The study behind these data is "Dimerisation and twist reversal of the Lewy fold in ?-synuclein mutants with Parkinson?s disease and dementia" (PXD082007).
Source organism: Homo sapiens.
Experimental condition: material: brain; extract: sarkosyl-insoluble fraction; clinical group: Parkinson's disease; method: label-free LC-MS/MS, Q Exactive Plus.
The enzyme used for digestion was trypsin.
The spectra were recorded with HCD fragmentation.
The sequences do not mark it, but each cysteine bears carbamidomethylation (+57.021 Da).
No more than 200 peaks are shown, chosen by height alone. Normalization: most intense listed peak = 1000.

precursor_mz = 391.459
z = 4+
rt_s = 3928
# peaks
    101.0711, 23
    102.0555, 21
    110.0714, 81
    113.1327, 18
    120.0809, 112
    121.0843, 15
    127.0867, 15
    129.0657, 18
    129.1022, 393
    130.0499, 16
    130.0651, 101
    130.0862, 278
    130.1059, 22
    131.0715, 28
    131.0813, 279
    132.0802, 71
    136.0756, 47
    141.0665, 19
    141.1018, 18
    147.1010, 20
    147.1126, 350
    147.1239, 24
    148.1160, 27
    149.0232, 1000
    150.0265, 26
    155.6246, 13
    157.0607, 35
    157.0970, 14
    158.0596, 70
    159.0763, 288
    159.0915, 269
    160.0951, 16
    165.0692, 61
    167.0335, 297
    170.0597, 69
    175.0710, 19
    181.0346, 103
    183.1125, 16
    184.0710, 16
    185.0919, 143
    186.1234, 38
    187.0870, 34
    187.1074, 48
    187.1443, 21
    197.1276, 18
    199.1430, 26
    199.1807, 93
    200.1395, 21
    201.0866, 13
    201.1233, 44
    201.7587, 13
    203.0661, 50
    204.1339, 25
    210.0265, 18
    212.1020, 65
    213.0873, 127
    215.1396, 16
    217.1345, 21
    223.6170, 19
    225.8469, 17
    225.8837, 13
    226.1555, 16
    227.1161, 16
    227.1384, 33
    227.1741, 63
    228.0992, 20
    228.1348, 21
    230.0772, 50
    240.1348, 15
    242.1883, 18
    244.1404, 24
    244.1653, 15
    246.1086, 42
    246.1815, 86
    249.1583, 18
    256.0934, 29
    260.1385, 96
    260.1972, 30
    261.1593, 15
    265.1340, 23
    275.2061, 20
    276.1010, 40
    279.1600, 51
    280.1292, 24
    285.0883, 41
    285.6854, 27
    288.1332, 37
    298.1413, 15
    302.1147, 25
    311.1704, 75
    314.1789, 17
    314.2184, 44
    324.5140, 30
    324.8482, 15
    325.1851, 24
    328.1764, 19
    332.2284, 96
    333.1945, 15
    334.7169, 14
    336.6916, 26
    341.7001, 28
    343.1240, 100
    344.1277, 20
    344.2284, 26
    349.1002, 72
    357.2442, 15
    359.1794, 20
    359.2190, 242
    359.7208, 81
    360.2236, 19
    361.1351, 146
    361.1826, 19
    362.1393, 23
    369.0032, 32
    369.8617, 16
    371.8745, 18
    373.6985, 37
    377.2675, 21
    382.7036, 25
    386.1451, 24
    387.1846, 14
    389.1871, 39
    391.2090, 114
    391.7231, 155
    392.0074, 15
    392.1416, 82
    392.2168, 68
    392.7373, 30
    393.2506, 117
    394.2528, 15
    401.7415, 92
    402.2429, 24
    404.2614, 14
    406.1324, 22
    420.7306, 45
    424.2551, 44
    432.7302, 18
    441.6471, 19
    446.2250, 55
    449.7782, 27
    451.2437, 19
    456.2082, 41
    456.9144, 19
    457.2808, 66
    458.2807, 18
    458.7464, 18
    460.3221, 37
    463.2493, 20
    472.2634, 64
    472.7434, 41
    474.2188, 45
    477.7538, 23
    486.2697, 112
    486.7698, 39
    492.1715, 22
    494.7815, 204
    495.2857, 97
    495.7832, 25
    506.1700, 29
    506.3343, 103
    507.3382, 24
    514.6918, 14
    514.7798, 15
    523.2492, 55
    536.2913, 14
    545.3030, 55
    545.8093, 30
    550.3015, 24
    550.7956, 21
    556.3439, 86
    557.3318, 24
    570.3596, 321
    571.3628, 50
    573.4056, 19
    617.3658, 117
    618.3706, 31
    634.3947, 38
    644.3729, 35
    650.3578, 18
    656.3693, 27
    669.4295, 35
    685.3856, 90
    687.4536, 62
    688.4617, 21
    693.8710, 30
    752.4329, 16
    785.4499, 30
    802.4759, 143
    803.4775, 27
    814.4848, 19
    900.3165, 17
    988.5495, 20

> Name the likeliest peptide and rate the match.
SASDLTWDNLKGKK
Confidence in the match: near certain, 99%

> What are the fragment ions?
129.1022 [y1-H2O] | 130.0862 [y1-NH3] | 131.0813 [a2] | 141.0665 [b2-H2O] | 147.1126 [y1] | 148.1160 [y1 M+1] | 159.0763 [b2] | 159.0915 [W immonium] | 160.0951 [W immonium M+1] | 228.0992 [b3-H2O] | 246.1086 [b3] | 275.2061 [y2] | 314.2184 [y3-H2O] | 332.2284 [y3] | 343.1240 [b4-H2O] | 344.1277 [b4-H2O M+1] | 344.2284 [y6 2+] | 361.1351 [b4] | 362.1393 [b4 M+1] | 387.1846 [internal ASDL] | 401.7415 [y7 2+] | 402.2429 [y7 2+ M+1] | 446.2250 [a5] | 456.2082 [b5-H2O] | 460.3221 [y4] | 474.2188 [b5] | 486.2697 [y8-NH3 2+] | 486.7698 [y8-NH3 2+ M+1] | 494.7815 [y8 2+] | 495.2857 [y8 2+ M+1] | 495.7832 [y8 2+ M+2] | 545.3030 [y9 2+] | 545.8093 [y9 2+ M+1] | 573.4056 [y5] | 650.3578 [y11-H2O 2+] | 687.4536 [y6] | 688.4617 [y6 M+1] | 693.8710 [y12-H2O 2+] | 785.4499 [y7-NH3] | 802.4759 [y7] | 803.4775 [y7 M+1] | 988.5495 [y8]

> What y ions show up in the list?
y1, y2, y3, y4, y5, y6, y7, y8 and y9.